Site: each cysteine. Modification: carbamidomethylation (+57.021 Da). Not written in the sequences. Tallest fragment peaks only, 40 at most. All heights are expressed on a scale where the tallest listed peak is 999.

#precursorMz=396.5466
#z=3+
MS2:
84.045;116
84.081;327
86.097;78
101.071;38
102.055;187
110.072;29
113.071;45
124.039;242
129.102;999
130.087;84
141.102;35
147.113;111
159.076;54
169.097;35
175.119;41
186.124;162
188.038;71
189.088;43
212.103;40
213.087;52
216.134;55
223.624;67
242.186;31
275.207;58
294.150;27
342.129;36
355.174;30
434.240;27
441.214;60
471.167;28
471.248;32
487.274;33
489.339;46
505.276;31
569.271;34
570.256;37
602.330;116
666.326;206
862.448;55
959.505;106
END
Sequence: (carb)-GKPDEETLKK 85%; else something unlisted 15%
PTMs: carbamylation on the N-terminus; Formula: C50H86N14O19; Calculated mass: 1186.6194 Da; Matched intensity: 60%; Backbone bonds with an ion: 7 of 9; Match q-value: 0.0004; Taxon: Saccharomyces cerevisiae
Annotated peaks: 147.113: y(1), 275.207: y(2), 489.339: y(4), 862.448: y(7), 959.505: y(8), 441.214: b(4), 570.256: b(5), 129.102: y(1)-H2O, 130.087: y(1)-NH3, 471.248: y(8)-H2O 2+, 212.103: b(2)-NH3, 84.045: imm(E-H2O), 84.081: imm(K-NH3), 86.097: imm(L/I), 102.055: imm(E)

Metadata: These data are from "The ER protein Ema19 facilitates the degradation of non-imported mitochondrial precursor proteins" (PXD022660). The study covers Chlamydomonas reinhardtii and Saccharomyces cerevisiae. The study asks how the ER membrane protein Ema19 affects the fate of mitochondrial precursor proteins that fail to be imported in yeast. Sample conditions: material: cell lysate; medium: full medium with 2% glucose; extract: GFP-Trap co-immunoprecipitation, on-bead tryptic digest. Protease: trypsin. Data were collected on Q Exactive HF. Fragments with a clear isotope pattern were recalculated as singly charged ions.